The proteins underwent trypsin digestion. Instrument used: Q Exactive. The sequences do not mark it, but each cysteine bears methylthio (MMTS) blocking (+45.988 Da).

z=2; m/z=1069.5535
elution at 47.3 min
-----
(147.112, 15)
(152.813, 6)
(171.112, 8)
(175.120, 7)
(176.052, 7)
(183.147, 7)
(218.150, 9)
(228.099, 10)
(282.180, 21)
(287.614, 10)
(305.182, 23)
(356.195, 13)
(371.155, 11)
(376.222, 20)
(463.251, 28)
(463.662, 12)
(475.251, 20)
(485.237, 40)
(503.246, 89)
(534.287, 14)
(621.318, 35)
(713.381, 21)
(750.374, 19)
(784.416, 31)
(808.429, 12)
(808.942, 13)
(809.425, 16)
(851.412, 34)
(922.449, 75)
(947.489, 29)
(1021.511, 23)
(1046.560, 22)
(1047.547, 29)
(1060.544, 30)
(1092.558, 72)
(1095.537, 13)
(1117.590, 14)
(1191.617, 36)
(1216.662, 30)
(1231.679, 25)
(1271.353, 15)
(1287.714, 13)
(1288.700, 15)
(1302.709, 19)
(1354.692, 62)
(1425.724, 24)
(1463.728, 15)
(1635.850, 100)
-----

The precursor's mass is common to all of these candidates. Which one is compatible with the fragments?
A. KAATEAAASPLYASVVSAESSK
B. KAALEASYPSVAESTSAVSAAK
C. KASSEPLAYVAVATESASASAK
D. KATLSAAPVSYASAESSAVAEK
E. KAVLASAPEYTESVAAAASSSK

C: KASSEPLAYVAVATESASASAK.

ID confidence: confident
Peaks accounted for: 147.11 = y(1), 171.11 = internal VA, 218.15 = y(2), 282.18 = internal PLA, 305.18 = y(3), 356.20 = b(4)-H2O, 376.22 = y(4), 463.25 = y(5), 475.25 = a(5), 485.24 = b(5)-H2O, 503.25 = b(5), 534.29 = y(6), 621.32 = y(7), 713.38 = b(7), 750.37 = y(8), 784.42 = b(8), 809.43 = y(17)-H2O 2+, 851.41 = y(9), 922.45 = y(10), 947.49 = b(9), 1021.51 = y(11), 1046.56 = b(10), 1060.54 = precursor-H2O 2+, 1092.56 = y(12), 1117.59 = b(11), 1191.62 = y(13), 1216.66 = b(12), 1287.71 = b(13), 1354.69 = y(14), 1425.72 = y(15), 1635.85 = y(17)